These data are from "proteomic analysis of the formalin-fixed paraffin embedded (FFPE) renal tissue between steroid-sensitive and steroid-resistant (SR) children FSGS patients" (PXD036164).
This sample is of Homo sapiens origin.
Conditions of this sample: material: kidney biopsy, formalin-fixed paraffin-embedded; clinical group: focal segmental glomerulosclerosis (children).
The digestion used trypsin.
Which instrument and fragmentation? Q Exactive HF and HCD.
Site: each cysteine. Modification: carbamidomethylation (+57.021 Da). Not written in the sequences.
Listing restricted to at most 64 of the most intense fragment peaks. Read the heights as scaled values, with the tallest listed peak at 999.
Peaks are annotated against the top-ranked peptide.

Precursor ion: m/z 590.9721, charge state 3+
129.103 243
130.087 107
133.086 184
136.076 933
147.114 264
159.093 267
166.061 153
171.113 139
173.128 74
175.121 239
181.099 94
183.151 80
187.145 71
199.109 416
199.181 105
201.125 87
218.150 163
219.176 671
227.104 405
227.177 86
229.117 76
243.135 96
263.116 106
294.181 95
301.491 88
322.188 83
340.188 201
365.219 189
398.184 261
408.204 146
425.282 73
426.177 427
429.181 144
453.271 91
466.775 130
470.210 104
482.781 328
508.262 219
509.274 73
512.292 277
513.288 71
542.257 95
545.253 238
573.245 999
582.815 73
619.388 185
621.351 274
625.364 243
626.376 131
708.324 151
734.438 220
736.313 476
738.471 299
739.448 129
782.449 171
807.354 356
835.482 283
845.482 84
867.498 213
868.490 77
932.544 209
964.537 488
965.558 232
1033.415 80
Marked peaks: 129.103 y(1)-H2O, 130.087 y(1)-NH3, 136.076 immonium Y, 147.114 y(1), 166.061 b(1), 199.109 internal-PE-CO, 199.181 internal-LL-CO, 201.125 y(2)-NH3, 218.150 y(2), 227.104 internal-PE, 227.177 internal-LL, 243.135 internal-EL, 263.116 b(2), 340.188 internal-PEL, 365.219 y(3), 398.184 a(3), 426.177 b(3), 453.271 internal-PELL, 482.781 y(8)++, 512.292 y(4), 545.253 a(4), 573.245 b(4), 625.364 y(5), 736.313 b(5), 807.354 b(6), 867.498 y(7), 964.537 y(8)
Best hit: (fo)-HPYFYAPELLFFAK (very likely, 90%)
Precursor error: +7.2 ppm
Source protein: Albumin (ALB, P02768)
Protein positions: 170-183
Measured neutral mass: 1769.894 Da
Residues whose order the peaks leave open: E8-L9